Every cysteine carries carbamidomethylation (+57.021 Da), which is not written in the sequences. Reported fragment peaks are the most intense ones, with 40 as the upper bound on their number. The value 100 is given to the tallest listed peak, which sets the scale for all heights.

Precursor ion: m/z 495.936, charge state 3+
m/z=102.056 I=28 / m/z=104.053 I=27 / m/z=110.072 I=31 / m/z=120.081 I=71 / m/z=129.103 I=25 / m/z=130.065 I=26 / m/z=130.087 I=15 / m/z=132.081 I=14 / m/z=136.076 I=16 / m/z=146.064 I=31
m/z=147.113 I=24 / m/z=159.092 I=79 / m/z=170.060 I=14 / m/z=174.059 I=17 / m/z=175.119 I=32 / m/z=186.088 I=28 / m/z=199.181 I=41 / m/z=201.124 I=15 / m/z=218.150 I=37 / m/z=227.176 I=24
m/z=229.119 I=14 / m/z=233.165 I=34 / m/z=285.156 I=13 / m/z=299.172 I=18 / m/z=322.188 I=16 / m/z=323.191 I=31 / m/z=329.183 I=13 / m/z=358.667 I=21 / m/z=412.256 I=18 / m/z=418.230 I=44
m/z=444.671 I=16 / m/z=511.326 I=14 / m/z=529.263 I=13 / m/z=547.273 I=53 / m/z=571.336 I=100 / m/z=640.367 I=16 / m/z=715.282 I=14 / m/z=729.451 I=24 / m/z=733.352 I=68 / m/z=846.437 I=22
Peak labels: 147.113 y1 +K, 218.150 y2 +A, 418.230 y4 +AE, 547.273 y5 +E, 733.352 y6 +W, 846.437 y7 +I, 227.176 b2 +LI, 412.256 b4 +GQ, 511.326 b5 +V, 640.367 b6 +E, 129.103 y1-18, 130.087 y1-17, 201.124 y2-17, 329.183 y3-18, 529.263 y5-18, 358.667 y6-17^2, 199.181 a2, 186.088 int. GQ, 229.119 int. VE, 285.156 int. GQV, 299.172 int. IGQ, 102.056 E immonium, 159.092 W immonium
Peptide call: LIGQVEIWEAEAK
P(correct): 0.99
Formula: C68H108N16O21
Monoisotopic mass: 1484.7875 Da
Bonds covered: 9 of 12
From protein: Nesprin-2 (SYNE2, Q8WXH0)
Organism: Homo sapiens
Residues whose order the peaks leave open: G3-Q4, A10-E11

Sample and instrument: Source organism: Homo sapiens. Sample details: material: kidney tissue; method: LC-MS/MS, Q Exactive HF. Enzyme used for proteolysis: trypsin. Fragment ions were generated by HCD.